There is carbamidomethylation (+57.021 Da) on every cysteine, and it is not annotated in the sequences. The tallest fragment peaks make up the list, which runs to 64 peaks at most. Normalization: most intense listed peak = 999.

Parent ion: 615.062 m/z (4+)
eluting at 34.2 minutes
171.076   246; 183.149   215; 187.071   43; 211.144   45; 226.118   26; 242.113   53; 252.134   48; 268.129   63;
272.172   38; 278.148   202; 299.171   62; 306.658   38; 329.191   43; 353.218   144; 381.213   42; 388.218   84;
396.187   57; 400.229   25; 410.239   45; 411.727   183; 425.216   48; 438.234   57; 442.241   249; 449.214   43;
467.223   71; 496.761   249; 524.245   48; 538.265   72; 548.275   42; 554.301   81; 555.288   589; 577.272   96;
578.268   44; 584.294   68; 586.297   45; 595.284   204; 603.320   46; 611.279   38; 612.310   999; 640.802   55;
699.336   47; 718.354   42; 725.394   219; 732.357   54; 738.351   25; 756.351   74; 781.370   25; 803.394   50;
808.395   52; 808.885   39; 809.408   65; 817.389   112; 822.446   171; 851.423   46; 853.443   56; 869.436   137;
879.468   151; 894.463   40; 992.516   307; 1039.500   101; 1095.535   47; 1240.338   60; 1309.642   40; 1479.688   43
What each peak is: 555.288 [y5+]; 278.148 [y5++]; 612.310 [y6+ +G]; 306.658 [y6++]; 578.268 [y19+++]; 725.394 [b8+]; 822.446 [b9+ +P]; 411.727 [b9++]; 879.468 [b10+ +G]; 538.265 [y5-NH3+]; 595.284 [y6-NH3+]; 732.357 [y16-H2O++]; 781.370 [y17-NH3++]; 809.408 [b19-H2O++]; 171.076 [int(P(ox)G)]; 187.071 [int(GE)]; 252.134 [int(PGP)]; 268.129 [int(GPP(ox))]
Match: GARGPTGKPGPKGTSGGDGPP(ox)GPPGER (very low, 20%); GARGPTGKPGP(ox)KGTSGGDGPPGPPGER (very low, 15%)

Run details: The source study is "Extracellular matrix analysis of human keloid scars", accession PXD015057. Organism: Homo sapiens. Sample conditions: material: dermis (de-epithelialized skin); extract: 4 M guanidine hydrochloride (integral ECM fraction). The proteins were cleaved with trypsin. MS instrument: Q Exactive.